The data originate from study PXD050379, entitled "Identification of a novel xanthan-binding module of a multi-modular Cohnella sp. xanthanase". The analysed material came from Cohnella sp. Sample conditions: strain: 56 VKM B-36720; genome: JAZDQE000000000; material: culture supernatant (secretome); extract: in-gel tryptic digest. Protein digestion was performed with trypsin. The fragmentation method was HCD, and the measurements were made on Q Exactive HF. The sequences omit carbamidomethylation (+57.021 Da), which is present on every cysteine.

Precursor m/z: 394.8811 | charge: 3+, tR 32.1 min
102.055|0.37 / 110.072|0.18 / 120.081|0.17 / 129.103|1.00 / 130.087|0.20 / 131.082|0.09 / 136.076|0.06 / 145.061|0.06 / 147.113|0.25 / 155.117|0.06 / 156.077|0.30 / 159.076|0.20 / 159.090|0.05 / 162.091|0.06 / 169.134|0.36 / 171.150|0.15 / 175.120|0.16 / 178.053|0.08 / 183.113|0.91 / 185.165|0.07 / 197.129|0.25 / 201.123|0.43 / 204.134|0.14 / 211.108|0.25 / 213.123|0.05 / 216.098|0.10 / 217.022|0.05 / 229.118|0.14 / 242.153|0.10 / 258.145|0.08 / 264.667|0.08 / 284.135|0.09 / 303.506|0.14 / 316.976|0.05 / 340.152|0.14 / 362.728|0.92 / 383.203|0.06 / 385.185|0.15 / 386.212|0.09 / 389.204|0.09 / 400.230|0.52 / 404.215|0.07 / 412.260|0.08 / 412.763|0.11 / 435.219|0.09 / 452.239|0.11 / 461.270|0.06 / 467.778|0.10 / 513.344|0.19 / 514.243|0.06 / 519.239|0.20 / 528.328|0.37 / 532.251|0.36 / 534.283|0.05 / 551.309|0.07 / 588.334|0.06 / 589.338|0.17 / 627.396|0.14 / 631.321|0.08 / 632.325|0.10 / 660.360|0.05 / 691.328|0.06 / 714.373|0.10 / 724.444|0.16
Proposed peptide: KWHVIDAEGK
Confidence: 0.90
Lower-ranked matches: none in contention
Modified residues: none
Calculated monoisotopic mass: 1181.6193 Da
Precursor error: +1.8 ppm
Intensity explained: 27%
Bonds covered: 6 of 9
Source protein: Large ribosomal subunit protein uL13 (rplM, A0ABT6T9B7)
Residues: 15-24
Neutral mass: 1181.621 Da
Order not fixed by the main ion series: K1-H3, A7-E8
Ions assigned:
imm(E) 102.055
imm(H) 110.072
y1-H2O 129.103
y1-NH3 130.087
y1 147.113
imm(W) 159.090
y2 204.134
parent-NH3 3+ 389.204
y4 404.215
b3-NH3 435.219
b3 452.239
y5 519.239
b4-NH3 534.283
b4 551.309
y6 632.325
y7-NH3 714.373